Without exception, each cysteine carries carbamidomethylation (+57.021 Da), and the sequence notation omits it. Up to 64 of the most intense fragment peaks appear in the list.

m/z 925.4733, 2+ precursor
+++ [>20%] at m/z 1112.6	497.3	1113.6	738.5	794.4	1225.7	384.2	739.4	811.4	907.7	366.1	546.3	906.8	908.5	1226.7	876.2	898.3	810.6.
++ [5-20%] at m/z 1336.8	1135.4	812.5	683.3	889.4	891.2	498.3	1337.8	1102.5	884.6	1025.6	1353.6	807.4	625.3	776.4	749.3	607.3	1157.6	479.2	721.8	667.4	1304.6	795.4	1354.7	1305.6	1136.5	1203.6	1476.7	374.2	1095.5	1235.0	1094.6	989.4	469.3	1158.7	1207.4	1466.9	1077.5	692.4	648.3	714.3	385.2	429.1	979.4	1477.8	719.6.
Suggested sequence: [+27.9949]-VQQLQISVDQHGDNLK [likely, 75%]
Neutral mass: 1848.932 Da
Peak identities: 374.2 y_3, 546.3 y_5, 683.3 y_6, 811.4 y_7, 1025.6 y_9, 1112.6 y_10, 1225.7 y_11, 1353.6 y_12, 1466.9 y_13, 384.2 b_3, 497.3 b_4, 625.3 b_5, 738.5 b_6, 1304.6 b_11, 1476.7 b_13, 794.4 y_7-17, 1094.6 y_10-18, 1095.5 y_10-17, 366.1 b_3-18, 479.2 b_4-18, 607.3 b_5-18, 807.4 b_7-18, 469.3 a_4, 385.2 b_3 isotope, 498.3 b_4 isotope, 795.4 y_7-17 isotope, 812.5 y_7 isotope, 1113.6 y_10 isotope, 1226.7 y_11 isotope, 1305.6 b_11 isotope, 1354.7 y_12 isotope, 1477.8 b_13 isotope

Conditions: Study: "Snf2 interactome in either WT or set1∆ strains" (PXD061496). Biological source: Saccharomyces cerevisiae. The study asks whether the histone H3K4 methyltransferase complex SET1C/COMPASS interacts with and methylates the SWI/SNF remodeler subunit Snf2 in vivo. GFP-tagged Snf2 was affinity-purified with GFP nanobodies from wild-type and set1 deletion yeast strains (three biological replicates each, plus untagged controls), and co-purifying proteins and modifications were identified by LC-MS/MS. The sample: material: Snf2-GFP affinity purification; extract: GFP nanobody pull-down, in-gel trypsin digest. Proteolytic enzyme: trypsin. These spectra were measured on Orbitrap Fusion. Fragment m/z values are accurate only to about 0.5.